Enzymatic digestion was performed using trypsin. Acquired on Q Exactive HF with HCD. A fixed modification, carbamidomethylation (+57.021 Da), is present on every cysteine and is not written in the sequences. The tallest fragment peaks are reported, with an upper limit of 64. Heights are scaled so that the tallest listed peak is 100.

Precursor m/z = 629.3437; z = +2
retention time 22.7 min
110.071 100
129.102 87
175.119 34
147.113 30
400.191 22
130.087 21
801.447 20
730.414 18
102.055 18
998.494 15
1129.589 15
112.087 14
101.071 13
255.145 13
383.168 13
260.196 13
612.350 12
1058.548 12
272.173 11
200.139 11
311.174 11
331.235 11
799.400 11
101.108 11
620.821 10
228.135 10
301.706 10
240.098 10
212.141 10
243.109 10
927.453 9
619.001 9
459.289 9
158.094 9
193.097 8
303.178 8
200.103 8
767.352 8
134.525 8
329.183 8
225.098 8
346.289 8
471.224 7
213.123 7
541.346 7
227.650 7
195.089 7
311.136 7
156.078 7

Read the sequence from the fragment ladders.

The precursor m/z of 629.3437 at charge 2+ translates to a neutral mass of 1256.673 Da.

y fragments, read from the C-terminus, starting with one water and one proton (19.018):
y1 147.113: +128.095 = K
y2 260.196: +113.083 = L/I
y3 331.235: +71.039 = A
y4 459.289: +128.054 = Q
y 730.414: +271.125 = a gap (could be D + R, in either order)
y 801.447: +71.033 = A
y 1058.548: +257.101 = a gap (could be A + W, or C(+57.02) + P, or E + Q, in either order)
y 1129.589: +71.041 = A
Delta (MH+ - last y): 128.09 = K

b series, read from the N-terminus, beginning at a proton (1.007):
b2 200.139: +199.132 = a gap (could be A + K, in either order)
b3 329.183: +129.044 = E
b 799.400: +470.217 = a gap, left open
b 927.453: +128.053 = Q
b 998.494: +71.041 = A
MH+ minus water minus the last b ion: 241.18 = a gap (could be K + L/I, in either order)

Between the cleavages of b 329.183 and y 801.447, by the precursor mass: 128.06 = Q

The steps fix KAEQA[gap 271.125]QALK, where a mass stands for residues that they leave open. Read L as L or I.

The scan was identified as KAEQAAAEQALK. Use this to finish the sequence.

Gap 271.125 -> AAE (271.117)
Its calculated mass is 1256.672 Da, and the precursor gives 1256.673.

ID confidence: near certain
Fragment annotation:
Imm-Q: 101.071
a1: 101.108
Imm-E: 102.055
y1-H2O: 129.102
y1-NH3: 130.087
y1: 147.113
b2: 200.139
y2: 260.196
b3-H2O: 311.174
b3: 329.183
y3: 331.235
y4: 459.289
precursor-NH3 2+: 620.821
y7: 730.414
b8: 799.400
y8: 801.447
b9: 927.453
b10: 998.494
y10: 1058.548
y11: 1129.589